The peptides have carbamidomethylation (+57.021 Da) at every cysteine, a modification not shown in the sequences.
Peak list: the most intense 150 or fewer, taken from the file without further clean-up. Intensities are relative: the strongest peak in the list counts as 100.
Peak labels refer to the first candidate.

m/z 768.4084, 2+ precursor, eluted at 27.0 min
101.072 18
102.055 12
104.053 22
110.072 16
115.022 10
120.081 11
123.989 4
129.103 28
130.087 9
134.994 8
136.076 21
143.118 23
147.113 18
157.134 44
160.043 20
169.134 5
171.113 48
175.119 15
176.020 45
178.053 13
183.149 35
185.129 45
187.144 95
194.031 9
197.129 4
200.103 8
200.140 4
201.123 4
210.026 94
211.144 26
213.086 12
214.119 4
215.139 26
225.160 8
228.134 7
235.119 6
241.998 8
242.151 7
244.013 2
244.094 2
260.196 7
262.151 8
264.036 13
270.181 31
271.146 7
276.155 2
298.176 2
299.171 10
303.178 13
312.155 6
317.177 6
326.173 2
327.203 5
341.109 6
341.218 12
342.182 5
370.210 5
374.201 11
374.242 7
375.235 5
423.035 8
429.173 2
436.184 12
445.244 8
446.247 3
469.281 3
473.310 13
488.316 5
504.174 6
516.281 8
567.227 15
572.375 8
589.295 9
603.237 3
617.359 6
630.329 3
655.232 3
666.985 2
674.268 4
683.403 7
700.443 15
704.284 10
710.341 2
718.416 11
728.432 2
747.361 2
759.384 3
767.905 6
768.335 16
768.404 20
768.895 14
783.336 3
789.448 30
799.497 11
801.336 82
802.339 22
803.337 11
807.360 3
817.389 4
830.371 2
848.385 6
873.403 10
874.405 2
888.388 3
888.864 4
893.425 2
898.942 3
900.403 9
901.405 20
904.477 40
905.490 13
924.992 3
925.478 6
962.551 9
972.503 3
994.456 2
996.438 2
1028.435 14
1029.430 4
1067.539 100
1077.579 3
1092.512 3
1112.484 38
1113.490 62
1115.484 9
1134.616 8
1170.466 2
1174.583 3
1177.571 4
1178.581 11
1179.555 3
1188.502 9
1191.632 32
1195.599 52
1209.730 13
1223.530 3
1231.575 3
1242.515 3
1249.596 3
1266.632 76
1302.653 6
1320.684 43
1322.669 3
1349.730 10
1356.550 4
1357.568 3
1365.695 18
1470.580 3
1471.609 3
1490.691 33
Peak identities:
  175.119 y1 +R
  262.151 y2 +S
  375.235 y3 +I
  488.316 y4 +L
  617.359 y5 +E
  718.416 y6 +T
  789.448 y7 +A
  904.477 y8 +D
  1067.539 y9 +Y
  1195.599 y10 +Q
  1266.632 y11 +A
  1365.695 y12 +V
  171.113 b2 +AV
  270.181 b3 +V
  341.218 b4 +A
  469.281 b5 +Q
  747.361 b7 +YD
  1178.581 y10-NH3
  589.295 y10-H2O 2+
  1249.596 y11-NH3
  143.118 a2
  768.404 precursor 2+
  299.171 internal VAQ
  101.072 immonium Q
  102.055 immonium E
  136.076 immonium Y
Peptide candidates:
1. AVVAQYDATELISR: very high
Elemental formula: C67H110N18O23
Calculated mass: 1534.7991 Da
Share of listed intensity explained: 28%
Source protein: Prohibitin (ACA1_291550, L8HJF7)
Location: 136-149
Organism: Acanthamoeba castellanii

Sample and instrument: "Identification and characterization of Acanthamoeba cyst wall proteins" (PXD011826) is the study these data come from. Species: Acanthamoeba castellanii str. Neff. Sample conditions: strain: Neff; material: purified mature cyst walls. The protein sample was treated with trypsin for digestion.